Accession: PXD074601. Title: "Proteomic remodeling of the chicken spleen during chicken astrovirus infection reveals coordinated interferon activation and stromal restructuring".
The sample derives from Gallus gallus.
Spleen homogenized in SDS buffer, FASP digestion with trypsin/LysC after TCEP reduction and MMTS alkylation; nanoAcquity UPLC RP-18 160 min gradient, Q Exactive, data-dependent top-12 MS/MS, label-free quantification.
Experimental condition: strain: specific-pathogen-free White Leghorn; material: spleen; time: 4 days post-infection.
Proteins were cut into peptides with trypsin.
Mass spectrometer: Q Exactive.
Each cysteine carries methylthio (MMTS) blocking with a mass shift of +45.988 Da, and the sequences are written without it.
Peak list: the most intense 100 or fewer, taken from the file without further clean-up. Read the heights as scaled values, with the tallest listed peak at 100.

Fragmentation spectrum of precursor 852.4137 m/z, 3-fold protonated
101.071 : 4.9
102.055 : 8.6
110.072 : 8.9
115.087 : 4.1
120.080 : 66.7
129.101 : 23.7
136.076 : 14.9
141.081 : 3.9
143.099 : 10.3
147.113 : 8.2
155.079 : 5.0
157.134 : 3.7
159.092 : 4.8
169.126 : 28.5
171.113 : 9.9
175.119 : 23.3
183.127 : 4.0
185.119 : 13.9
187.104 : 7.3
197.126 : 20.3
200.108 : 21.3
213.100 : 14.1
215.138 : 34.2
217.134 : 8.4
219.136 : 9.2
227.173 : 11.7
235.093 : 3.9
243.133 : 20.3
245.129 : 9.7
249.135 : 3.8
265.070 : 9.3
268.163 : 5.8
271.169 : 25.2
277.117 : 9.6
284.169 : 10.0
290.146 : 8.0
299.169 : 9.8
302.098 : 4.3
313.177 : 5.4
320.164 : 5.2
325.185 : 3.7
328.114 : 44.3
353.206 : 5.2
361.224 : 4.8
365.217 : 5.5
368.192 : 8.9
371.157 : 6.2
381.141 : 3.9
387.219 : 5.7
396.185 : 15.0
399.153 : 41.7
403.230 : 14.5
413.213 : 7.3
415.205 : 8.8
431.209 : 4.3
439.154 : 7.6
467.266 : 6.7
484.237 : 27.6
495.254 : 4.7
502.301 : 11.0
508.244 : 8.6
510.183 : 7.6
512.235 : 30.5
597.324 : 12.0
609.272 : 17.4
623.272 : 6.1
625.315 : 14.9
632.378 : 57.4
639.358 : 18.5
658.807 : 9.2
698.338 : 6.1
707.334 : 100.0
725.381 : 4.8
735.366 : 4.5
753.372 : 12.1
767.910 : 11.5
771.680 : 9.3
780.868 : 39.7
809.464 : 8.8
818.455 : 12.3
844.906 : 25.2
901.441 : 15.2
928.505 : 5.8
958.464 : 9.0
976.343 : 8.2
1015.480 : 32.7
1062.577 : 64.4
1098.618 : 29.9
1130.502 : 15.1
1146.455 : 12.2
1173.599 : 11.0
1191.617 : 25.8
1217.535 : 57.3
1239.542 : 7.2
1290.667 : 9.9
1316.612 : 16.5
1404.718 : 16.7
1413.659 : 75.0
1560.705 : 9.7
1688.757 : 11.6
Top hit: LEPDDALLGAFPVSDGCGLHVIDR
Probability: 99%
Modified residues: only the fixed ones | Mass error: -0.1 ppm | Intensity explained: 53% | Bond coverage: 16 of 23 | From protein: Tubulin folding cofactor B (TBCB, A0A8V0Y1J5) | Protein positions: 78-101 | Measured neutral mass: 2554.219 Da
Matched peaks:
m/z 175.12: y1
m/z 290.15: y2
m/z 403.23: y3
m/z 502.30: y4
m/z 639.36: y5
m/z 809.46: y7
m/z 958.46: y8
m/z 1015.48: y9
m/z 508.24: y9++
m/z 1130.50: y10
m/z 1217.54: y11
m/z 609.27: y11++
m/z 1316.61: y12
m/z 658.81: y12++
m/z 1413.66: y13
m/z 707.33: y13++
m/z 780.87: y14++
m/z 844.91: y16++
m/z 901.44: y17++
m/z 243.13: b2
m/z 623.27: b6-H2O
m/z 215.14: a2
m/z 171.11: int LG
m/z 197.13: int PV
m/z 217.13: int FP-CO
m/z 227.17: int LL
m/z 245.13: int FP
m/z 302.10: int DDA
m/z 328.11: int PDD
m/z 399.15: int PDDA
m/z 512.24: int PDDAL
m/z 625.32: int PDDALL
m/z 102.06: E immonium
m/z 110.07: H immonium
m/z 120.08: F immonium
Likely also present: AAGVNVEPFWPGLFAK, 2+, precursor 851.95. Ions: y1 147.11, b4 299.17, y3 365.22, b5 413.21, y6 632.38, y7 818.46, y9 1062.58, y10 1191.62